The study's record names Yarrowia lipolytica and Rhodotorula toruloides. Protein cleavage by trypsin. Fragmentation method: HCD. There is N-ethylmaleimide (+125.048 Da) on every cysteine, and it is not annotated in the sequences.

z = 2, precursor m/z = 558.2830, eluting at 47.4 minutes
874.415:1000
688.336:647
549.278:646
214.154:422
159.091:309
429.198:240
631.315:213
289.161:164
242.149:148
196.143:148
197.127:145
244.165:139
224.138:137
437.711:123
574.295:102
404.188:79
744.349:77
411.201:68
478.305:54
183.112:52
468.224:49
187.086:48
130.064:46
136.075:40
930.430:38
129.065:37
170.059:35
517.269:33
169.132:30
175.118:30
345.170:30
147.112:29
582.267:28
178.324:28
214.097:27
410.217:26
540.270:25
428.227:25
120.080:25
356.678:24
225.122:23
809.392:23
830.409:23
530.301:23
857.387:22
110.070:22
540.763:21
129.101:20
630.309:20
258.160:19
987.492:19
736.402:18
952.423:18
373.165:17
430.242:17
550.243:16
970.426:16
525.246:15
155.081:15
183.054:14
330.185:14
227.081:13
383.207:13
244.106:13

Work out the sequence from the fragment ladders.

The precursor is at m/z 558.2830, its charge is 2+, and its neutral mass is 1114.551 Da.

y series, C-terminal residue first, counted from water plus a proton (19.018):
y1 175.118: +156.100 = R
y? 289.161: +114.043 = a mass that would fit N, or G + G
y? 404.188: +115.027 = D
y? 517.269: +113.081 = L/I
y? 574.295: +57.026 = G
y? 631.315: +57.020 = G
y? 688.336: +57.021 = G
y? 874.415: +186.079 = W
y? 987.492: +113.077 = L/I
Last y -> MH+ (whole peptide): 128.07 = Q

b ladder as read from the N-terminus, with a proton (1.007) as the base:
b2 242.149: +241.142 = maybe L/I + Q; order not shown
b3 428.227: +186.078 = W

These steps get as far as QLWGGGLD(114.043 Da)R, leaving the gaps open. Read L as L or I.

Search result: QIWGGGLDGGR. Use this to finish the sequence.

GG accounts for the 114.043 gap (calc. 114.043).
Whole peptide: calculated 1114.552 Da, measured 1114.551.

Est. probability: 0.99
Annotation:
W immonium	159.091
y1	175.118
a2	214.154
b2-18	224.138
b2-17	225.122
b2	242.149
internal-WG	244.106
y3	289.161
y4	404.188
b3-18	410.217
b3-17	411.201
b3	428.227
y9-17^2+	429.198
y9^2+	437.711
b4-17	468.224
y5	517.269
b5-17	525.246
p-18^2+	549.278
y6	574.295
b6-17	582.267
y7	631.315
y8	688.336
b8-18	809.392
y9-17	857.387
y9	874.415
y10	987.492